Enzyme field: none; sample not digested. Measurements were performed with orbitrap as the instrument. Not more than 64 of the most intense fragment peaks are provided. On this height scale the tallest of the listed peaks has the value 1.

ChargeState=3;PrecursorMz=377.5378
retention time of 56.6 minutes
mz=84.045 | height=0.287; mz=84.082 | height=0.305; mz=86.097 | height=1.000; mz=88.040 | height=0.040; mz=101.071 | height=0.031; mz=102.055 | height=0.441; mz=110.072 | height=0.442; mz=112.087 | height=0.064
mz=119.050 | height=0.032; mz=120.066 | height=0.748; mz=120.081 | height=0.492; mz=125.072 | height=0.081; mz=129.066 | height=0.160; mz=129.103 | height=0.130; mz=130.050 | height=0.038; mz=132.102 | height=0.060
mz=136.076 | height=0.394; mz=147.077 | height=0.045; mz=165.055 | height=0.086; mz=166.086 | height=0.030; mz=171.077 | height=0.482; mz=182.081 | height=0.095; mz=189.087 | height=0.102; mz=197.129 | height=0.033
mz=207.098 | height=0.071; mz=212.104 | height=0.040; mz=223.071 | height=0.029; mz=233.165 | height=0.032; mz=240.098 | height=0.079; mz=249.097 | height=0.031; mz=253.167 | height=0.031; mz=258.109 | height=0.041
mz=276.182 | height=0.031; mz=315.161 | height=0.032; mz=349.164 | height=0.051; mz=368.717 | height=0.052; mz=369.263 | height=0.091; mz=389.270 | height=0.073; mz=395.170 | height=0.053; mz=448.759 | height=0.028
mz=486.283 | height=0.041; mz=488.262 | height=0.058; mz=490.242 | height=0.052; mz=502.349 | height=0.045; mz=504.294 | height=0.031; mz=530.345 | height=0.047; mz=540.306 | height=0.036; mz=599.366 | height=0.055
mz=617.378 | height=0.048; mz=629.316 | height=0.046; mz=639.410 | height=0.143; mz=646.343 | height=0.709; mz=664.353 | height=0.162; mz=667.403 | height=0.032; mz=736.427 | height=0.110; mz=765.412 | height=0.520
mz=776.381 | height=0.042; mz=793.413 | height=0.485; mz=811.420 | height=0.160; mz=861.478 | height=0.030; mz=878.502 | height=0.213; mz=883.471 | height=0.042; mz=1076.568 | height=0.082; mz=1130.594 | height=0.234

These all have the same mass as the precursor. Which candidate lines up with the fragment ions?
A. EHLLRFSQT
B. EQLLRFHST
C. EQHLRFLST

It is C, EQHLRFLST.

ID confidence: very high
Ion assignments: {"120.066": "y(1)+", "207.098": "y(2)+", "736.427": "y(6)+", "368.717": "y(6)++", "258.109": "b(2)+", "395.170": "b(3)+", "664.353": "b(5)+", "811.420": "b(6)+", "189.087": "y(2)-H2O+", "240.098": "b(2)-H2O+", "490.242": "b(4)-H2O+", "646.343": "b(5)-H2O+", "793.413": "b(6)-H2O+", "102.055": "a(1)+", "1130.594": "precursor+", "504.294": "internal RFLS", "530.345": "internal LRFL", "84.045": "imm E-H2O", "86.097": "imm L/I", "101.071": "imm Q", "110.072": "imm H", "112.087": "imm R-NH3", "120.081": "imm F"}